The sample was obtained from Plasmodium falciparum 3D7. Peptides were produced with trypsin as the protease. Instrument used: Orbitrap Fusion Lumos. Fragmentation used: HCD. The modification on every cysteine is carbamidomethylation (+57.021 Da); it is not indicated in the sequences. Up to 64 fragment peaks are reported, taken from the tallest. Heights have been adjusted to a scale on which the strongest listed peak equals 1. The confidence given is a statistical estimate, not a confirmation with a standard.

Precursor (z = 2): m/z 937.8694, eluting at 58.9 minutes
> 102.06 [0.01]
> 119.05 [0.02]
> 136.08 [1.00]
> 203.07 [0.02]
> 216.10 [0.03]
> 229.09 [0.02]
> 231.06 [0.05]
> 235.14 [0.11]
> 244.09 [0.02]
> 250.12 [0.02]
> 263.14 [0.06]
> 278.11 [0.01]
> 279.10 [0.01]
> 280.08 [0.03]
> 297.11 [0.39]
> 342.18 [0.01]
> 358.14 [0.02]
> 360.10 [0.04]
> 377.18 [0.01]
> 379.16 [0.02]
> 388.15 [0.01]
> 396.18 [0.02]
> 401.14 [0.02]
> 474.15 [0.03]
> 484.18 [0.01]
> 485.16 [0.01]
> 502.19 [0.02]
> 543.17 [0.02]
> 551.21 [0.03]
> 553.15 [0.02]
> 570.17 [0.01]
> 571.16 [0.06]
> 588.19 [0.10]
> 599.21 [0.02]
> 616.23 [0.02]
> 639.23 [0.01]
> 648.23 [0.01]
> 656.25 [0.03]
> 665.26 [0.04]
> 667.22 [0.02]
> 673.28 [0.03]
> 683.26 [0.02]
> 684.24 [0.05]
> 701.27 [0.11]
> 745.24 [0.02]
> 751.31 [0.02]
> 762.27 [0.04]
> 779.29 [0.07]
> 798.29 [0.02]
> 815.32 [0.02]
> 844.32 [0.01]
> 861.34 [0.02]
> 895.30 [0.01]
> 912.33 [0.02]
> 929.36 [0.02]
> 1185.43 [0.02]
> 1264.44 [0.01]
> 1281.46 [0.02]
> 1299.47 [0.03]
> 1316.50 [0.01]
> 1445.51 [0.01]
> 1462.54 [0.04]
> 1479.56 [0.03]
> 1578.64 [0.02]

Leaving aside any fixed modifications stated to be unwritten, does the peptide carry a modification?
No modifications to list.

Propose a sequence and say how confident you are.
* DDENNINNGDTNYVYD: 99%

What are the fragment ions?
136.08 Y immonium, 297.11 y2, 235.14 internal-YV-CO, 701.27 b6, 588.19 b5, 263.14 internal-YV, 571.16 b5-NH3, 684.24 b6-NH3, 231.06 b2, 360.10 b3, 1462.54 b13-NH3, 1299.47 b12-NH3, 474.15 b4, 656.25 y5-NH3, 1479.56 b13, 673.28 y5, 216.10 internal-TN, 912.33 b8-NH3, 229.09 internal-NN, 379.16 internal-TNY, 798.29 b7-NH3, 203.07 a2, 250.12 internal-NY-CO, 929.36 b8, 815.32 b7, 1185.43 b11-NH3, 396.18 y3, 1578.64 b14, 358.14 internal-ENN, 244.09 internal-EN, 401.14 internal-NNGD, 570.17 b5-H2O, 102.06 E immonium, 1316.50 b12, 279.10 y2-H2O, 342.18 internal-NNI, 377.18 internal-NYV, 388.15 internal-NGDT, 278.11 internal-NY

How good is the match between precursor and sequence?
Calculated m/z: 937.8692; error: +0.2 ppm.